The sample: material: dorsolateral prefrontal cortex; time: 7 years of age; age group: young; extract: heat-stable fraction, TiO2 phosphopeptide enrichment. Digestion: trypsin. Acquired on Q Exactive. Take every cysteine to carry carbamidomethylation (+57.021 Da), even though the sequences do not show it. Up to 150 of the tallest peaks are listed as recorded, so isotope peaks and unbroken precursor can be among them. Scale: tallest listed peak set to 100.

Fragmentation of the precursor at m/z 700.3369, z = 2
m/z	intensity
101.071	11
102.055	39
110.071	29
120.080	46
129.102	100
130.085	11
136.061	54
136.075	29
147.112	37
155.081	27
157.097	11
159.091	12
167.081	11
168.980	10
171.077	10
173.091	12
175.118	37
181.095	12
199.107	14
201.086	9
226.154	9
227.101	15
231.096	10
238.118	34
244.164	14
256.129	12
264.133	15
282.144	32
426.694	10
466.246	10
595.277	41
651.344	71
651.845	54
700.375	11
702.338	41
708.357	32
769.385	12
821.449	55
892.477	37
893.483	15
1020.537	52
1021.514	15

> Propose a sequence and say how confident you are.
T(+79.97)PTQALLESGFR (high) / TPT(+79.97)QALLESGFR (very low)
Positional isomers that this scan does not fully resolve.

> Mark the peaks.
y1 = 175.118, y4 = 466.246, y5 = 595.277, y6 = 708.357, y7 = 821.449, y8 = 892.477, y9 = 1020.537, b2-H3PO4 = 181.095, b3-H3PO4 = 282.144, p-H3PO4²⁺ = 651.344, PT internal = 199.107, immonium Q = 101.071, immonium E = 102.055, immonium F = 120.080, p-H3PO4²⁺ M+1 = 651.845, y8 M+1 = 893.483

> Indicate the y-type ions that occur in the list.
y1, y4, y5, y6, y7, y8 and y9.

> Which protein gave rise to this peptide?
Tensin-1 (EGK_04781, G7N8W0, Macaca mulatta), residues 1112 to 1123.

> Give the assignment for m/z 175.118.
m/z 175.118 is assigned as y1, that is, the last residue (R), charge 1+.